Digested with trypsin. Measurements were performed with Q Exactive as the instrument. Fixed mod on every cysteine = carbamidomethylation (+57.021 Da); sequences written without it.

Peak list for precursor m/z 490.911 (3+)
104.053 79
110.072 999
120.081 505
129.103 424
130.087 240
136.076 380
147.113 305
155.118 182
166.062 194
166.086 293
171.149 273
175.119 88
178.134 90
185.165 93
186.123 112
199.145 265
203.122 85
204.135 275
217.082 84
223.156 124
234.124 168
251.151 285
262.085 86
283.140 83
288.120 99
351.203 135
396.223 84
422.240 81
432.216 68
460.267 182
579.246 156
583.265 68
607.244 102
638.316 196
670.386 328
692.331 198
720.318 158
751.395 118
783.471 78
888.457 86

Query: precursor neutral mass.
1469.711 Da = 3 × (m/z − 1.00728).

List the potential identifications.
LHNM[+15.9949]AHLSEAFGK (99%)

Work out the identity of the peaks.
104.053 (immonium M); 110.072 (immonium H); 120.081 (immonium F); 129.103 (y1-H2O); 130.087 (y1-NH3); 147.113 (y1); 186.123 (y2-H2O); 204.135 (y2); 217.082 (internal-SE); 223.156 (a2); 251.151 (b2); 262.085 (internal-NM[+15.9949]); 288.120 (internal-SEA); 351.203 (y3); 422.240 (y4); 583.265 (b5); 638.316 (y6); 692.331 (a6); 720.318 (b6); 751.395 (y7); 888.457 (y8)

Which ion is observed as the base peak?
m/z: 110.072 | Ion: immonium H | Description: the immonium ion of histidine